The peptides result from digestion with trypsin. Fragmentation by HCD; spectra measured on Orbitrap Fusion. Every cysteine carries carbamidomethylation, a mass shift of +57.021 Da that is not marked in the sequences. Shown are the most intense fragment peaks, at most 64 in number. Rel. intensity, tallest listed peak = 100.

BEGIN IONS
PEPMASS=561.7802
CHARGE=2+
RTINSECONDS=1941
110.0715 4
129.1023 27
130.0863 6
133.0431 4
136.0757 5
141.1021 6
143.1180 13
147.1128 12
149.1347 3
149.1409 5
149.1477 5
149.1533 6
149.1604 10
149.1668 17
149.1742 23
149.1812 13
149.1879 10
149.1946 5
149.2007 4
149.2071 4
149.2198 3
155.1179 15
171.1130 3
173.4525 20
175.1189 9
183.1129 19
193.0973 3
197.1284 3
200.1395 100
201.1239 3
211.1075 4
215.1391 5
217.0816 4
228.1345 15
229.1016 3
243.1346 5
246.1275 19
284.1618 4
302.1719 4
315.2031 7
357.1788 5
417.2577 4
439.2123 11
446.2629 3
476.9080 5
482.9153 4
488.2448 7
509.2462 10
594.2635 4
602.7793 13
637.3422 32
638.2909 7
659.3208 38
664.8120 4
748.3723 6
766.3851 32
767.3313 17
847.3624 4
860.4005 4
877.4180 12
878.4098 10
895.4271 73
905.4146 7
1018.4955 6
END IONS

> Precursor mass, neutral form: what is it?
Take the m/z, subtract 1.00728, multiply what remains by 2, and you get 1121.546 Da.

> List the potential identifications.
NIEEGYNRK
ID confidence: almost certain
Alternatives: nothing close

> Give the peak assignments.
129.1023: y1-H2O
130.0863: y1-NH3
136.0757: imm Y
147.1128: y1
200.1395: a2
211.1075: b2-NH3
215.1391: internal-IE-CO
228.1345: b2
243.1346: internal-IE
357.1788: b3
417.2577: y3
439.2123: y7-H2O++
637.3422: y5
748.3723: y6-H2O
766.3851: y6
877.4180: y7-H2O
895.4271: y7

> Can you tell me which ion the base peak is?
Peak m/z 200.1395 -> a2: the first 2 residues (NI), charge 1+, minus CO.

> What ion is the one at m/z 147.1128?
mz=147.1128; ion=y1; description=the last residue (K), charge 1+

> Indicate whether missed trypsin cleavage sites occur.
The peptide has 1, after R8.

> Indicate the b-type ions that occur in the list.
b2 and b3.